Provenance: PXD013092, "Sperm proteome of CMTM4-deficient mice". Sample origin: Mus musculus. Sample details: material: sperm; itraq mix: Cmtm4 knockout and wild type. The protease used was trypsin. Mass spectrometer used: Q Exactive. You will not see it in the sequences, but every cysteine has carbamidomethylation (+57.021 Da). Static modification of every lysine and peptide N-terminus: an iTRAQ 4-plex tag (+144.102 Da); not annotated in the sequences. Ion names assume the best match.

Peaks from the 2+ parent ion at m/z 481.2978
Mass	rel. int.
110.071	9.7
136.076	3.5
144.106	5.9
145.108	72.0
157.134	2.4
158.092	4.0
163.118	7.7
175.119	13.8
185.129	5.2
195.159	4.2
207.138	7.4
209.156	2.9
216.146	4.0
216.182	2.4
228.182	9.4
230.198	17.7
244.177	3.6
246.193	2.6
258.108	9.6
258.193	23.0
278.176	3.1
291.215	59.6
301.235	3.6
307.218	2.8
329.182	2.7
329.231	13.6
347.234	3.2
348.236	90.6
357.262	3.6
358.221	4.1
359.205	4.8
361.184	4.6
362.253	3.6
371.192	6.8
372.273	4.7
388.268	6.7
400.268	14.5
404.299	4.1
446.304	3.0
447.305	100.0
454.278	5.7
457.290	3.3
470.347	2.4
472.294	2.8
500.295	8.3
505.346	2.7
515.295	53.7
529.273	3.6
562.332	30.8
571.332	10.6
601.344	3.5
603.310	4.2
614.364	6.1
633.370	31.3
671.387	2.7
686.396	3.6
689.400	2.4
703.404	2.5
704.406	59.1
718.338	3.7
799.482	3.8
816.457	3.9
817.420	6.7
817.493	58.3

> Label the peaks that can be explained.
145.108  whole tag
230.198  a(1)
258.108  int AAD
258.193  b(1)
291.215  y(1)
301.235  a(2)
329.231  b(2)
348.236  y(2)
372.273  a(3)
400.268  b(3)
447.305  y(3)
472.294  parent-H2O 2+
515.295  b(4)
562.332  y(4)
614.364  b(5)
633.370  y(5)
671.387  b(6)
686.396  y(6)-H2O
704.406  y(6)

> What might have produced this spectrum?
LAADVGK
Confidence: 99%
Competing matches: none

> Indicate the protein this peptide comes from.
ADP/ATP translocase 1 (Slc25a4, P48962), residues 141 to 147; number of other genes with the same peptide: 1.

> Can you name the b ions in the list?
b1, b2, b3, b4, b5 and b6.

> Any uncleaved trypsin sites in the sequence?
No missed cleavages.

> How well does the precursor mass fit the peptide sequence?
The m/z should be 481.2997 in theory, so the error is -3.9 ppm.